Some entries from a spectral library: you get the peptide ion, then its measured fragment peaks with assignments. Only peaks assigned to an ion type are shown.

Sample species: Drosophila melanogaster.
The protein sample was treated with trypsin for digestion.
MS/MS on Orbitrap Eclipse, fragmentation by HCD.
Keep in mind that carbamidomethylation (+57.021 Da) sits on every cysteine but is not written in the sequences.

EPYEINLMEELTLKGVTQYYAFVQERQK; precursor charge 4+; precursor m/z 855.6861
200.1390=36 internal IN-CO
209.0921=38 b2-H2O+
228.1339=33 internal IN
265.1182=21 internal YE-CO
293.1134=100 internal YE
341.2169=11 internal INL
372.1545=23 b3-H2O+
390.1334=11 internal MEE
431.2718=11 y3+
467.7571=13 y7++
501.1976=60 b4-H2O+
560.3149=14 y4+
688.3717=29 y5+
780.9004=12 y12++
787.4409=38 y6+
841.4070=20 b7-H2O+
858.9379=40 y14++
892.1300=10 y22+++
922.9824=24 y15++
923.4844=40 y15++ isotope
930.1451=40 y23+++
934.5067=35 y7+
967.8468=23 y24+++
979.5273=24 y16++
988.5318=15 y8-NH3+
1005.5437=63 y8+
1030.0511=31 y17++
1086.5895=20 y18++
1151.1177=13 y19++
1168.6057=33 y9+
1207.1274=12 y20-NH3++
1215.6350=39 y20++
1281.1525=19 y21++
1281.6511=51 y21++ isotope
1331.6689=10 y10+
1560.7844=14 y12+
1716.8698=14 y14+
Probability: 99%

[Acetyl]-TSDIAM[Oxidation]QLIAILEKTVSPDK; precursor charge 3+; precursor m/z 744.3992
213.0874=18 b2-H2O+
262.1394=11 y2+
328.1141=52 b3-H2O+
346.1231=66 b3+
347.1373=28 internal AM[Oxidation]Q
359.1937=37 y3+
389.1845=21 internal M[Oxidation]QL
431.2123=24 a4+
446.2246=31 y4+
459.2076=26 b4+
460.2213=35 internal IAM[Oxidation]Q
530.2444=14 b5+
646.3409=12 y6+
657.3839=13 y12++
713.9294=15 y13++
769.4410=11 y14-NH3++
774.4321=16 y7+
777.9517=12 y14++
778.4573=17 y14++ isotope
819.4709=12 y15-CH4SO++
851.4752=22 y15++
851.9745=28 y15++ isotope
854.9911=39 y16-CH4SO++
886.9906=33 y16++
903.4756=35 y8+
1016.5576=70 y9+
1129.6398=46 y10+
1200.6772=100 y11+
1313.7578=58 y12+
1426.8413=26 y13+
Probability: 99%

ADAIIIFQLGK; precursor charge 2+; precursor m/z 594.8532
120.0807=16 imm. F
129.1022=36 y1-H2O+
130.0862=6 y1-NH3+
143.1179=9 internal LG-CO
147.1129=10 y1+
157.1336=19 internal AI-CO
159.0765=9 a2+
171.1128=5 internal LG
185.1285=10 internal AI
186.1237=4 y2-H2O+
187.0714=32 b2+
199.1806=14 internal II-CO
204.1345=14 y2+
227.1754=15 internal II
230.1137=10 a3+
240.0973=4 b3-H2O+
242.1499=5 internal QL
258.1088=89 b3+
276.1349=16 internal FQ
298.2130=6 internal AII
300.1560=12 internal DAI
317.2188=26 y3+
343.1975=25 a4+
353.1824=4 b4-H2O+
371.1930=32 b4+
374.2441=4 internal IIF
389.2188=23 internal IFQ
413.2403=4 internal DAII
427.2668=5 y4-H2O+
428.2509=10 y4-NH3+
445.2774=14 y4+
456.2820=4 a5+
484.2766=8 b5+
502.3026=16 internal IIFQ
592.3456=46 y5+
705.4291=68 y6+
818.5129=100 y7+
931.5964=16 y8+
1002.6338=9 y9+
Probability: 99%

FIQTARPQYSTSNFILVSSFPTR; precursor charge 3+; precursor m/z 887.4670
175.1181=6 y1+
199.1797=5 internal IL-CO
212.1023=4 internal QT-H2O
226.1177=7 internal PQ
227.1749=4 internal IL
230.1134=4 internal QT
233.1640=27 a2+
242.1493=4 internal IQ
261.1594=14 b2+
349.1497=6 internal SNF
356.1924=14 y3-NH3+
373.2188=17 y3+
389.2174=6 b3+
520.2872=17 y4+
607.3186=28 y5+
638.3314=4 b11-H2O++
694.3502=83 y6+
717.4024=20 b6+
738.8632=4 b13-H2O++
739.3630=8 b13-NH3++
747.8691=11 b13++
748.3704=11 b13++ isotope
793.4185=71 y7+
812.4017=5 b14-H2O++
812.8914=4 b14-NH3++
813.3954=6 b14-NH3++ isotope
821.4034=31 b14++
821.9047=35 b14++ isotope
869.4316=4 b15-NH3++
877.9454=4 b15++
906.5025=100 y8+
942.5144=8 b8+
1019.5876=45 y9+
1105.5773=9 b9+
1136.5874=5 y20++
1137.0901=12 y20++ isotope
1166.6488=9 y10+
1192.1091=5 y21-NH3++
1192.6050=12 b10+
1200.6149=15 y21++
1280.6974=7 y11+
1293.6548=5 b11+
1362.6854=4 b12-H2O+
1367.7211=5 y12+
1380.6875=7 b12+
1466.7379=5 a13+
1468.7782=4 y13+
1494.7360=17 b13+
1613.8082=4 a14+
1641.8049=8 b14+
1642.8069=9 b14+ isotope
Probability: 99%

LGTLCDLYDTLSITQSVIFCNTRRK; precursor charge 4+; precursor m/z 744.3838
173.1282=7 internal LS-CO
187.1437=5 internal TL-CO
201.1231=4 internal LS
215.1387=2 internal TL
230.1131=3 internal TQ
254.1496=12 b3-H2O+
272.1607=4 b3+
276.0652=3 internal CD
279.0977=4 internal YD
367.2340=7 b4-H2O+
385.2449=2 b4+
389.1487=6 internal LCD
547.7977=5 y8++
597.3318=7 y9++
632.3312=2 y10-NH3++
640.8450=23 y10++
642.2903=5 b6-H2O+
660.3016=9 b6+
696.3647=4 y11-NH3++
704.8764=28 y11++
746.3948=4 y12-H2O++
746.8890=6 y12-NH3++
755.3983=73 y12++
773.3846=12 b7+
803.4303=3 y13-NH3++
811.9418=34 y13++
846.4521=7 y14-H2O++
846.9487=11 y14-NH3++
855.4573=100 y14++
911.9992=17 y15++
918.4373=5 b8-H2O+
936.4470=5 b8+
962.5221=10 y16++
964.4785=2 y7-NH3+
1011.0302=5 y17-H2O++
1020.0372=11 y17++
1033.4647=3 b9-H2O+
1051.4740=14 b9+
1092.5629=4 y18-H2O++
1101.5685=5 y18++
1134.5115=14 b10-H2O+
1152.5211=10 b10+
1334.6259=6 b12-H2O+
Probability: 99%